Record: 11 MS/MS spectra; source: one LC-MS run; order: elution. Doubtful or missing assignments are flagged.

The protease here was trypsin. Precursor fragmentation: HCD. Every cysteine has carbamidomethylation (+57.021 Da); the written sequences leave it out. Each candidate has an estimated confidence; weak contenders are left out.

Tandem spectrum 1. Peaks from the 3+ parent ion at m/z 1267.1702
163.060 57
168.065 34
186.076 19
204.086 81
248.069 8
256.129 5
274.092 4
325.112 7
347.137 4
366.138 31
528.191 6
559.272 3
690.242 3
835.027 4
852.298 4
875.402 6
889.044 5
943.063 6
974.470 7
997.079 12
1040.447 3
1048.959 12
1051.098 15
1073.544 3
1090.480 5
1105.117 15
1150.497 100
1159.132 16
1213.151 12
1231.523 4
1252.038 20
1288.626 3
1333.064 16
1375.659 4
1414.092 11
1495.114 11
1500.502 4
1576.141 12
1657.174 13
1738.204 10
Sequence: SCVCTNSSQVVCRPEEGK with an N-glycan of about 1703 Da, composition not settled (prob. 90%)
Interpreted peaks: y5 = 559.27, y7 +CR = 875.40, y8 +V = 974.47, y9 +V = 1073.54, y11 +SQ = 1288.63, y12 +S = 1375.66, b2 +SC = 248.07, b3 +V = 347.14, oxonium HexNAc-2H2O = 168.07, oxonium HexNAc-H2O = 186.08, oxonium HexNAc = 204.09, oxonium HexHexNAc = 366.14, oxonium Hex2HexNAc = 528.19, Y2^3 = 835.03, Y3^3 = 889.04, Y4^3 = 943.06, Y5^3 = 997.08, Y0^2 = 1048.96, Y1^2 = 1150.50, Y2^2 = 1252.04, Y3^2 = 1333.06, Y4^2 = 1414.09, Y5^2 = 1495.11

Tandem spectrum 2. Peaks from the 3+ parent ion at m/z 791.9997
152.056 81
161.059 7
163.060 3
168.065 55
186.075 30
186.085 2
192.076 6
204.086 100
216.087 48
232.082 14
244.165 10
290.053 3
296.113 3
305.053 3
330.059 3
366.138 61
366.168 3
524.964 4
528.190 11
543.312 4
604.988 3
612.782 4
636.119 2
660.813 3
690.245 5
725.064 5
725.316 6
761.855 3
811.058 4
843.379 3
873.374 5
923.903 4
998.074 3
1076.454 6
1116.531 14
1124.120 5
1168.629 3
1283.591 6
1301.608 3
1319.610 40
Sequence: N(HexNAc3Hex4)ECGILADPK (prob. 90%)
Interpreted peaks: y2 +PK = 244.17, y5 +LAD = 543.31, b8 = 873.37, oxonium HexNAc-2H2O = 168.07, oxonium HexNAc-H2O = 186.08, oxonium HexNAc = 204.09, oxonium HexHexNAc = 366.14, oxonium Hex2HexNAc = 528.19, Y2^2 = 761.86, Y4^2 = 923.90, Y0 = 1116.53, Y1 = 1319.61

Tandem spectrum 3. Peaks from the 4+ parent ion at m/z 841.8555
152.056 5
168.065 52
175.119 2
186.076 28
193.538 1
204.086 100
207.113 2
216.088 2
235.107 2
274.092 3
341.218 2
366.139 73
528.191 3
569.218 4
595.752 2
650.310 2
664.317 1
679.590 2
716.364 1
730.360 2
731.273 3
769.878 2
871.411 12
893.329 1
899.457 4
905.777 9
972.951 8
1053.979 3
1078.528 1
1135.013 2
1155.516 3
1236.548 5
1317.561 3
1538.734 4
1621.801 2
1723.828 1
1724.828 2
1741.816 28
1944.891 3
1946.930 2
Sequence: AYVCGIQNSVSAN(HexNAc5Hex5)R (prob. 90%)
Interpreted peaks: y1 +R = 175.12, b2 +AY = 235.11, b6 = 664.32, y7-NH3 = 730.36, a2 = 207.11, oxonium HexNAc-2H2O = 168.07, oxonium HexNAc-H2O = 186.08, oxonium HexNAc = 204.09, oxonium HexHexNAc = 366.14, oxonium Hex2HexNAc = 528.19, Y0^2 = 769.88, Y1^2 = 871.41, Y2^2 = 972.95, Y3^2 = 1053.98, Y4^2 = 1135.01, Y0 = 1538.73, Y1 = 1741.82, Y2 = 1944.89

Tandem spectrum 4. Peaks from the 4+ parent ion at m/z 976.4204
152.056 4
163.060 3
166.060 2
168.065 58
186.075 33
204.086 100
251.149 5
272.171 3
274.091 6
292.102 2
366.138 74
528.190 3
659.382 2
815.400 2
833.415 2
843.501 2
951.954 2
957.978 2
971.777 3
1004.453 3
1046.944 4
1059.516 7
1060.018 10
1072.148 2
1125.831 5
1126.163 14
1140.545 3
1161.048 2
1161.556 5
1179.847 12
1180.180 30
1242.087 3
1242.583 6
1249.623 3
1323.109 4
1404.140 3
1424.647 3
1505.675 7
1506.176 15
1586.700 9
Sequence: IHMDCSNLTALATSKPR, glycosylated (about 1988 Da of glycan, composition uncertain) (prob. 90%)
Interpreted peaks: y2 +PR = 272.17, y6 = 659.38, y8 +AL = 843.50, b2 +IH = 251.15, oxonium HexNAc-2H2O = 168.07, oxonium HexNAc-H2O = 186.08, oxonium HexNAc = 204.09, oxonium HexHexNAc = 366.14, oxonium Hex2HexNAc = 528.19, Y0^2 = 957.98, Y1^2 = 1059.52, Y2^2 = 1161.05, Y3^2 = 1242.09, Y4^2 = 1323.11, Y5^2 = 1404.14, Y1^2 iso1 = 1060.02, Y2^2 iso1 = 1161.56, Y3^2 iso1 = 1242.58

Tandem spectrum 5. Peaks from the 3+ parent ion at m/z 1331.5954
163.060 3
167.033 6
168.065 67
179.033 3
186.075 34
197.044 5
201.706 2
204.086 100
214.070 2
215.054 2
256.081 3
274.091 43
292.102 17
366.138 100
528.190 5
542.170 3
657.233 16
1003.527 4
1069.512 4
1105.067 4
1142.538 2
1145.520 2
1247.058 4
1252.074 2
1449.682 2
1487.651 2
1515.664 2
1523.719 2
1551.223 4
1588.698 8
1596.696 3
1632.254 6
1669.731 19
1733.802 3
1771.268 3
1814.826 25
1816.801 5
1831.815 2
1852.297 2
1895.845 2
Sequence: unassigned

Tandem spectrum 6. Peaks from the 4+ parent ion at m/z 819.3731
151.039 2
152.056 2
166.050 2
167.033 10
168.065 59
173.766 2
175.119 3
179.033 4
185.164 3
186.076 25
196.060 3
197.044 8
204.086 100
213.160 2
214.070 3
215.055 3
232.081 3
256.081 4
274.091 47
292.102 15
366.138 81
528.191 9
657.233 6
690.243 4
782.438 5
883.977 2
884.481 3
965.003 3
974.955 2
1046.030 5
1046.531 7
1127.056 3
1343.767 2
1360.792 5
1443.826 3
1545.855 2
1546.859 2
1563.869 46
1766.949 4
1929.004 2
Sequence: no reliable match

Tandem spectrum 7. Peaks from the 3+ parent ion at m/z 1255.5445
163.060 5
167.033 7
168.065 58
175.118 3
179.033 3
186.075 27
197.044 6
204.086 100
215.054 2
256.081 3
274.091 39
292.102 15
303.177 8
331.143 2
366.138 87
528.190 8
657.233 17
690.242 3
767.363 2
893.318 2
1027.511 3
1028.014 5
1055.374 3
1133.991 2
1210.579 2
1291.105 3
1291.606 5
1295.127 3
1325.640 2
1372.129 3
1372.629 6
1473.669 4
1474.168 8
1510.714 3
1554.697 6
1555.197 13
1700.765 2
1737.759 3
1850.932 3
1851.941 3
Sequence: GLCVLSVGAN(HexNAc4Hex5NeuAc1)LTTFDGAR (prob. 90%)
Interpreted peaks: y1 +R = 175.12, y3 +GA = 303.18, y7 = 767.36, b3 +GLC = 331.14, y13-NH3 = 1291.61, oxonium HexNAc-2H2O = 168.07, oxonium HexNAc-H2O = 186.08, oxonium HexNAc = 204.09, oxonium NeuAc-H2O = 274.09, oxonium NeuAc = 292.10, oxonium HexHexNAc = 366.14, oxonium Hex2HexNAc = 528.19, oxonium HexHexNAcNeuAc = 657.23, Y1^2 = 1027.51, Y4^2 = 1291.11, Y5^2 = 1372.13, Y0 = 1850.93, Y1^2 iso1 = 1028.01, Y5^2 iso1 = 1372.63, Y0 iso1 = 1851.94

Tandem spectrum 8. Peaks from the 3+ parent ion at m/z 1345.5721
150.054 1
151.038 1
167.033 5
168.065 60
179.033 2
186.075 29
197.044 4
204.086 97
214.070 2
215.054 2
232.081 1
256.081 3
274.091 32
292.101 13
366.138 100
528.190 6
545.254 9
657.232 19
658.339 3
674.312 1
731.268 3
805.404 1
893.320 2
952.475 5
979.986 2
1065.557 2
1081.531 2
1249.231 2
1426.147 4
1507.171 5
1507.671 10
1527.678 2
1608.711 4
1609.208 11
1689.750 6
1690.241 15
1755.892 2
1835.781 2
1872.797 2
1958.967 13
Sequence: YLGN(HexNAc5Hex6NeuAc1)ATAIFFLPDEGK (prob. 90%)
Interpreted peaks: y5 = 545.25, y6 +L = 658.34, y7 +F = 805.40, y8 +F = 952.48, y9 +I = 1065.56, b7-NH3 = 674.31, b10-NH3 = 1081.53, oxonium HexNAc-2H2O = 168.07, oxonium HexNAc-H2O = 186.08, oxonium HexNAc = 204.09, oxonium NeuAc-H2O = 274.09, oxonium NeuAc = 292.10, oxonium HexHexNAc = 366.14, oxonium Hex2HexNAc = 528.19, oxonium HexHexNAcNeuAc = 657.23, Y1^2 = 979.99, Y0 = 1755.89, Y1 = 1958.97

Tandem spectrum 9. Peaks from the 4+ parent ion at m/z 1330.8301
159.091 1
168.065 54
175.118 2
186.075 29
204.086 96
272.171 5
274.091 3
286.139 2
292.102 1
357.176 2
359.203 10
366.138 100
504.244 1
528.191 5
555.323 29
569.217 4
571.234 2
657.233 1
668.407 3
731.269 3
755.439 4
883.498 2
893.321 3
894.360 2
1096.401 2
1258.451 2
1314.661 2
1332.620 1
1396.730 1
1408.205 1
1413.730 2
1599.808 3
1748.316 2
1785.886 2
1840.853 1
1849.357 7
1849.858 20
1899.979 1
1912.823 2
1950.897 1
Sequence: DAVAFTCEPETQDATYLWWVNNQSLPVSPR plus an N-glycan near 1826 Da; its composition is open (prob. 90%)
Interpreted peaks: y1 +R = 175.12, y2 +P = 272.17, y3 +S = 359.20, y5 +PV = 555.32, y6 +L = 668.41, y7 +S = 755.44, y8 +Q = 883.50, y12 = 1396.73, b3 +DAV = 286.14, b4 +A = 357.18, b5 +F = 504.24, b8 +TCE = 894.36, b17 = 1912.82, oxonium HexNAc-2H2O = 168.07, oxonium HexNAc-H2O = 186.08, oxonium HexNAc = 204.09, oxonium HexHexNAc = 366.14, oxonium Hex2HexNAc = 528.19, Y1^2 = 1849.36, Y2^2 = 1950.90, internal PETQD = 571.23, immonium W = 159.09, Y1^2 iso1 = 1849.86

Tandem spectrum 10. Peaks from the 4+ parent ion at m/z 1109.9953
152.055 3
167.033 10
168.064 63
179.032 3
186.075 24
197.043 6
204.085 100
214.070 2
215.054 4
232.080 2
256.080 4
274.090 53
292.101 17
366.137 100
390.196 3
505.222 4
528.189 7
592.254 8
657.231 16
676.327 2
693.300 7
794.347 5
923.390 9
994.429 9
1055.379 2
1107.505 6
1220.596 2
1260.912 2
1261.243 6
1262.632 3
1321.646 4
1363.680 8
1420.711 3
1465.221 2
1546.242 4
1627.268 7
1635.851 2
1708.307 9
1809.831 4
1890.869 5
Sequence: ADDKFVN(HexNAc4Hex5NeuAc1)VTIVTILAETTSDNEK (prob. 90%)
Interpreted peaks: y3 +NEK = 390.20, y4 +D = 505.22, y5 +S = 592.25, y6 +T = 693.30, y7 +T = 794.35, y8 +E = 923.39, y9 +A = 994.43, y10 +L = 1107.51, y11 +I = 1220.60, y12 +T = 1321.65, y13 +V = 1420.71, b6 = 676.33, oxonium HexNAc-2H2O = 168.06, oxonium HexNAc-H2O = 186.08, oxonium HexNAc = 204.09, oxonium NeuAc-H2O = 274.09, oxonium NeuAc = 292.10, oxonium HexHexNAc = 366.14, oxonium Hex2HexNAc = 528.19, oxonium HexHexNAcNeuAc = 657.23, Y1^2 = 1363.68, Y2^2 = 1465.22, Y3^2 = 1546.24, Y4^2 = 1627.27, Y5^2 = 1708.31

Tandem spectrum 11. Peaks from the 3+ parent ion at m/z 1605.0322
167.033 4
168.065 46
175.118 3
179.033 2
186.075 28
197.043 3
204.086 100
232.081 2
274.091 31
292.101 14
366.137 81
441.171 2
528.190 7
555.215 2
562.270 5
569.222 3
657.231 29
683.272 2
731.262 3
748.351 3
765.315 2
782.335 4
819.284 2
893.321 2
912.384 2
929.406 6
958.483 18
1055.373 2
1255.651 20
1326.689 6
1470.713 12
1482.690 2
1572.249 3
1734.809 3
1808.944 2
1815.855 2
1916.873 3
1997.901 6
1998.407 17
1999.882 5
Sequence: NPNNDQVFPN(HexNAc4Hex6NeuAc1)GTLAPSIPIWGGSWR (prob. 90%)
Interpreted peaks: y1 +R = 175.12, y5 = 562.27, y6 +W = 748.35, y8 +PI = 958.48, y11 +PSI = 1255.65, y12 +A = 1326.69, y17 = 1808.94, b5 = 555.22, b6 +Q = 683.27, b7 +V = 782.34, b8 +F = 929.41, b14 = 1482.69, b7-NH3 = 765.32, b8-NH3 = 912.38, oxonium HexNAc-2H2O = 168.07, oxonium HexNAc-H2O = 186.08, oxonium HexNAc = 204.09, oxonium NeuAc-H2O = 274.09, oxonium NeuAc = 292.10, oxonium HexHexNAc = 366.14, oxonium Hex2HexNAc = 528.19, oxonium HexHexNAcNeuAc = 657.23, Y1^2 = 1470.71, Y2^2 = 1572.25, internal PNND = 441.17